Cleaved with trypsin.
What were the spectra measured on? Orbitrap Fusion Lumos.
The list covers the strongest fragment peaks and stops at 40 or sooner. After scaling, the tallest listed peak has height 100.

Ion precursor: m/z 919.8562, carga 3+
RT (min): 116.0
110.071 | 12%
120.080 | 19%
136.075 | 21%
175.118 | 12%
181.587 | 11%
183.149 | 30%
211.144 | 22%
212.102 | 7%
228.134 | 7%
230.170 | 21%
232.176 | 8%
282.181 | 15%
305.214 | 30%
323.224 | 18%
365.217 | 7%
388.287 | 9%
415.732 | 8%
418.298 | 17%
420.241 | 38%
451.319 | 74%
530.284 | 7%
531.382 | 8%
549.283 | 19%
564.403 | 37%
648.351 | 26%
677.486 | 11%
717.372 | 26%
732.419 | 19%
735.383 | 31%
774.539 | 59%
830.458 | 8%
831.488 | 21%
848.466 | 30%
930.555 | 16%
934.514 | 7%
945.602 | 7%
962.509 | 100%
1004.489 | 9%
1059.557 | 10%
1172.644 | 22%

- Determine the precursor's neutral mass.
  2756.547 Da; that is (m/z − 1.00728) times 3.

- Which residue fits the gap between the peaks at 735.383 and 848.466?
  A gap of 113.083 fits leucine or isoleucine (L/I), residue mass 113.084.

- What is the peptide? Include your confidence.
  [TMTpro]-N[Deamidated]EVSLNPLPLATEEGNPLLK[TMTpro]
Match probability: 99%

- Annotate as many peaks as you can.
  y1: 451.319
y2: 564.403
y3: 677.486
y4: 774.539
y6: 945.602
b1: 420.241
b2: 549.283
b3: 648.351
b4: 735.383
b5: 848.466
b6: 962.509
b7: 1059.557
b8: 1172.644
b4-H2O: 717.372
b5-H2O: 830.458
a6: 934.514
int. PL-CO: 183.149
int. PL: 211.144
int. NP: 212.102
int. LN: 228.134
int. PLA: 282.181
intact tag: 305.214

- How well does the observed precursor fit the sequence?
  We calculate m/z 919.8558, so the error is +0.4 ppm.

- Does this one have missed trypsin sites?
  No site was missed.